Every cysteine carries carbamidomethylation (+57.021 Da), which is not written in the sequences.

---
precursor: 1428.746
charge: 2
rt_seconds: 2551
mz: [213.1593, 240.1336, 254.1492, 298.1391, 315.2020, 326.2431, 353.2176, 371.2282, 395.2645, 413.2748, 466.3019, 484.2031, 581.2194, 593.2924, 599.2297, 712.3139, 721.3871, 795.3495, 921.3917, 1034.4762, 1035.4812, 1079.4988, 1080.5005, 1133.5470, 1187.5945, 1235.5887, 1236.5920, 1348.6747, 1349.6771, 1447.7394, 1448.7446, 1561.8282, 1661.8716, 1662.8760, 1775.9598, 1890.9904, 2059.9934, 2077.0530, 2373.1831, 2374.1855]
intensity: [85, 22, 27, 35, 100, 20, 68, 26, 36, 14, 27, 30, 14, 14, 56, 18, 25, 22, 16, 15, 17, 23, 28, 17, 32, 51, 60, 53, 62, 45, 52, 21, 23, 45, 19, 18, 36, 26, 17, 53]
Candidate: VIISAPAEGEDITIVLGVNEDKYDPAK
Match probability: 0.90
Other contenders: n/a
Elemental formula: C127H206N30O44; Calculated monoisotopic mass: 2855.4804 Da; Intensity explained: 67%; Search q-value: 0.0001; Protein: Glyceraldehyde-3-phosphate dehydrogenase (gap, B5Y8H9); Protein positions: 118-144; Protein's organism: Coprothermobacter proteolyticus; Measured neutral mass: 2855.477 Da; Order not fixed by the main ion series: V1-I2, P6-I12, T13-I14, G17-V18, N19-D21, Y23-D24, P25-K27
Peak annotations: 213.1593 -> b2, 240.1336 -> int(APA), 298.1391 -> int(PAE), 315.2020 -> y3, 326.2431 -> b3, 395.2645 -> b4-H2O, 413.2748 -> b4, 466.3019 -> b5-H2O, 484.2031 -> int(PAEGE), 593.2924 -> y5, 599.2297 -> int(PAEGED), 721.3871 -> y6, 1079.4988 -> y9, 1080.5005 -> y9 13C, 1235.5887 -> y11, 1236.5920 -> y11 13C, 1348.6747 -> y12, 1349.6771 -> y12 13C, 1447.7394 -> y13, 1448.7446 -> y13 13C, 1661.8716 -> y15, 1662.8760 -> y15 13C, 2373.1831 -> y22

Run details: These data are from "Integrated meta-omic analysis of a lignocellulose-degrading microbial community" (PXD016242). Recorded for this sample: organism: SEM1b microbial consortium (Ruminiclostridium thermocellum, Coprothermobacter proteolyticus, Methanothermobacter thermautotrophicus and others); material: cells from culture; medium: spruce cellulose medium; time: 13 h. Enzymatic digestion was performed using trypsin. MS2 spectra: HCD, acquired on Q Exactive.